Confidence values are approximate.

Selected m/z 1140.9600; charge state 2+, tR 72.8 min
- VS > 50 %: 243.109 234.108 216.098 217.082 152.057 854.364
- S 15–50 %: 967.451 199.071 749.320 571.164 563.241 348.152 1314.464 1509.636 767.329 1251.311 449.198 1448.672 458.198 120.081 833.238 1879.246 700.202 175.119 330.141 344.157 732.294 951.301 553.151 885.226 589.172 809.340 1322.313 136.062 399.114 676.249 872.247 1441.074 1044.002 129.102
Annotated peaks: 234.108 is y2 | 348.152 is y3 | 449.198 is y4 | 563.241 is y5 | 767.329 is y7 | 854.364 is y8 | 967.451 is y9 | 1448.672 is y14 | 589.172 is b6 | 833.238 is b8 | 1314.464 is b13 | 216.098 is y2-H2O | 330.141 is y3-H2O | 749.320 is y7-H2O | 399.114 is b4-H2O | 571.164 is b6-H2O | 700.202 is b7-H2O | 872.247 is b9-H2O | 217.082 is a2 | 243.109 is internal-NQ | 344.157 is internal-TNQ | 458.198 is internal-NTNQ | 120.081 is F immonium
Leading candidate: EDGDGDEDGPAQQLSGFNTNQS
P(correct): 90%
Mods: none
Share of listed intensity explained: 69%
Backbone bonds with an ion: 9 of 21
Protein match: Rho GTPase-activating protein 45 (ARHGAP45, Q92619)

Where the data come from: The sample analysed here came from Homo sapiens. How were the ions fragmented? By HCD.